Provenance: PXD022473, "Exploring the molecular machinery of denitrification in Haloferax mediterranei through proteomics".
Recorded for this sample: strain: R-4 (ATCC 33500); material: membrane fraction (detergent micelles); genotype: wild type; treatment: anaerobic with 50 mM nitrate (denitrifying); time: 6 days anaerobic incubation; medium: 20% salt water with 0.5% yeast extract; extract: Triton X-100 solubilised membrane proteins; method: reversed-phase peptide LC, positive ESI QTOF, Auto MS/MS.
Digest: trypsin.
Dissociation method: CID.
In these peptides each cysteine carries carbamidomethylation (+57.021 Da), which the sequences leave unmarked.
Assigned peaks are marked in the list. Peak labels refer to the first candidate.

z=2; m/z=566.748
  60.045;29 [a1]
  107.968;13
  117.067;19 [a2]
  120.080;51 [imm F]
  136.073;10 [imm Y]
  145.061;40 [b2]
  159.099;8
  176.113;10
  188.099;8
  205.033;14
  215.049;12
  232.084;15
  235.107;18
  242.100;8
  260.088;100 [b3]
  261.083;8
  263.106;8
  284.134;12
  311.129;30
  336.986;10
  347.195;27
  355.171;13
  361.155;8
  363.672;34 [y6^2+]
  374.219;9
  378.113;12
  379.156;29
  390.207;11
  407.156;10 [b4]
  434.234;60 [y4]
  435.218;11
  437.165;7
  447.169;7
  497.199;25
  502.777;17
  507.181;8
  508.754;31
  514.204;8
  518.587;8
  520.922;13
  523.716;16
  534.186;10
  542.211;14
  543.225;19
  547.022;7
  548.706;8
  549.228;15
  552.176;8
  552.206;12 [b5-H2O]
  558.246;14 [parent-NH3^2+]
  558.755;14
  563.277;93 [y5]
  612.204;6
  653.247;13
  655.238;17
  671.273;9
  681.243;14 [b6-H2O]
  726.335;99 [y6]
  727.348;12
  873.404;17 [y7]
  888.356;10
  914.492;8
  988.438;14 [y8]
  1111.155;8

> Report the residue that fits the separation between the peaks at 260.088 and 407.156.
Measured gap 147.068 versus residue mass 147.068: a match to phenylalanine (F).

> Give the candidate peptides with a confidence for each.
SGDFYESTAR
Match confidence: firm, 99%

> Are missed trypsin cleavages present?
No missed cleavages.